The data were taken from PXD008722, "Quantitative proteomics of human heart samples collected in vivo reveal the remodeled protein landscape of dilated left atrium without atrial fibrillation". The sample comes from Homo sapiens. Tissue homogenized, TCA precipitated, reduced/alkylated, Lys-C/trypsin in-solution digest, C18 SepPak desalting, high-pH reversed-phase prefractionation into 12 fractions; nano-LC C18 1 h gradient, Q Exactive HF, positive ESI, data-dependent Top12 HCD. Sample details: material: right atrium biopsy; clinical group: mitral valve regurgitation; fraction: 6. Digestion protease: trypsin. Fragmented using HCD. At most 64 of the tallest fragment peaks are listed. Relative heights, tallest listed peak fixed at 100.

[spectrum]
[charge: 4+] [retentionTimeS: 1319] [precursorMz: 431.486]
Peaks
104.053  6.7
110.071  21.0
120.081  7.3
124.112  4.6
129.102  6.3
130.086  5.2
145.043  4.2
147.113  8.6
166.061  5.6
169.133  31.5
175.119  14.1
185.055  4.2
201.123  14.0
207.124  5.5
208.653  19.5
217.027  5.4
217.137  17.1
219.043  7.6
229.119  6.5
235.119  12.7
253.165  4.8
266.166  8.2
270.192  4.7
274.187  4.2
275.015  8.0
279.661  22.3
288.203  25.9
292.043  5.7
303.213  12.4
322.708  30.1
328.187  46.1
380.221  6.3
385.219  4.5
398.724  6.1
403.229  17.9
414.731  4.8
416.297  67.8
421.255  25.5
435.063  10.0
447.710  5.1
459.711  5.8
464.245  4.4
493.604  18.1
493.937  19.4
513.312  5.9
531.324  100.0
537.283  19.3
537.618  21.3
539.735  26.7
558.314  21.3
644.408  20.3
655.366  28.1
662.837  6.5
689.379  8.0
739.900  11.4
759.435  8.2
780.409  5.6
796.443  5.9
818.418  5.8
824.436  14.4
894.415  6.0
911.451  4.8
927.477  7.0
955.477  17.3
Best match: LMTNLRTTHPHFVR
P(correct): 0.99
Calculated mass: 1721.9148 Da
Share of listed intensity explained: 34%
Bond coverage: 8 of 13
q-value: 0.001
Protein: Myosin-6 (MYH6, P13533)
Position in protein: 660-673
Organism: Homo sapiens
Precursor neutral mass: 1721.915 Da
What each peak is: 328.19: y5 2+, 655.37: y5, 421.26: y3, 279.66: y4 2+, 558.31: y4, 537.62: y13 3+ iso1, 110.07: imm H, 493.94: y12 3+ iso1, 537.28: y13 3+, 493.60: y12 3+, 217.14: a2, 175.12: y1, 739.90: y12 2+, 689.38: y11 2+, 120.08: imm F, 104.05: imm M, 274.19: y2